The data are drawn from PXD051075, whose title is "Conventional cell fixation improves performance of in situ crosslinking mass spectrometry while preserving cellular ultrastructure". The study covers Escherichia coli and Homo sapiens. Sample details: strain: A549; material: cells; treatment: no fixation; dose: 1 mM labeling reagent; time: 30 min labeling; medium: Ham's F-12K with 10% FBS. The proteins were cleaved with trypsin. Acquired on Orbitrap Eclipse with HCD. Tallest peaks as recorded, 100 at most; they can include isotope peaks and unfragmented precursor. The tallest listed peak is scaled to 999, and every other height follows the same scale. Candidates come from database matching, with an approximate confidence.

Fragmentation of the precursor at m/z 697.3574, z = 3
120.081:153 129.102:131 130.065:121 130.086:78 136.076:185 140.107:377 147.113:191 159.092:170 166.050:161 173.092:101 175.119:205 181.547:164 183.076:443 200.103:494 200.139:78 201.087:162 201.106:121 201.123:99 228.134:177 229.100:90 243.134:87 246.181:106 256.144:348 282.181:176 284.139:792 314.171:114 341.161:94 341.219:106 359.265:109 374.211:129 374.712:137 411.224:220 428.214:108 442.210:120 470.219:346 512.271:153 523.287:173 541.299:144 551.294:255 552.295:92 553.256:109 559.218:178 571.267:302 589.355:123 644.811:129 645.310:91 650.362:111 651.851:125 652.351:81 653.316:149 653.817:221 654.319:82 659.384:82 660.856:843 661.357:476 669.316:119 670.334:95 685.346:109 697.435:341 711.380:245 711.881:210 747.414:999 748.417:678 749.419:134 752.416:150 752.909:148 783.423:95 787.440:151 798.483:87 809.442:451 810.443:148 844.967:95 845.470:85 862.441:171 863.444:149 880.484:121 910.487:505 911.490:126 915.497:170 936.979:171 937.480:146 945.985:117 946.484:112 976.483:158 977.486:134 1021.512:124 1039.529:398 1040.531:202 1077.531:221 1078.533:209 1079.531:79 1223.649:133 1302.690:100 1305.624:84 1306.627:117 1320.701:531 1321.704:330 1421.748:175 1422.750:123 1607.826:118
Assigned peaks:
| m/z | ion |
|---|---|
| 660.856 | y11++ |
| 1320.701 | y11+ |
| 910.487 | y8+ |
| 200.103 | b2+ |
| 661.357 | y11++ iso1 |
| 809.442 | y7+ |
| 183.076 | b2-NH3+ |
| 1039.529 | y9+ |
| 470.219 | int. PWW |
| 1321.704 | y11+ iso1 |
| 571.267 | int. PWWT |
| 711.380 | y12++ |
| 411.224 | int. PK(+56.03)E |
| 711.881 | y12++ iso1 |
| 1040.531 | y9+ iso1 |
| 147.113 | y1+ |
| 136.076 | Imm-Y |
| 1421.748 | y12+ |
| 936.979 | y15-H2O++ |
| 159.092 | Imm-W |
| 512.271 | int. TPK(+56.03)E |
| 752.416 | y6+ |
| 810.443 | y7+ iso1 |
| 937.480 | y15-H2O++ iso1 |
| 1223.649 | y10+ |
| 129.102 | y1-H2O+ |
| 911.490 | y8+ iso1 |
| 651.851 | y11-H2O++ |
| 1021.512 | y9-H2O+ |
| 589.355 | y5+ |
| 1422.750 | y12+ iso1 |
| 201.106 | b2+ iso1 |
| 669.316 | b5+ |
| 1607.826 | y13+ |
| 945.985 | y15++ |
| 946.484 | y15++ iso1 |
| 359.265 | y3+ |
| 246.181 | y2+ |
| 1302.690 | y11-H2O+ |
| 652.351 | y11-H2O++ iso1 |
| 130.086 | y1-NH3+ |
Plausible peptides:
1. AQPWWTPK(+56.03)ETGYTELVK - 0.85
2. other - 0.15
Mods: propionylation on K8
Formula: C99H144N22O28
Observed mass: 2089.050 Da
Order not fixed by the main ion series: A1-Q2, P3-W4, T13-E14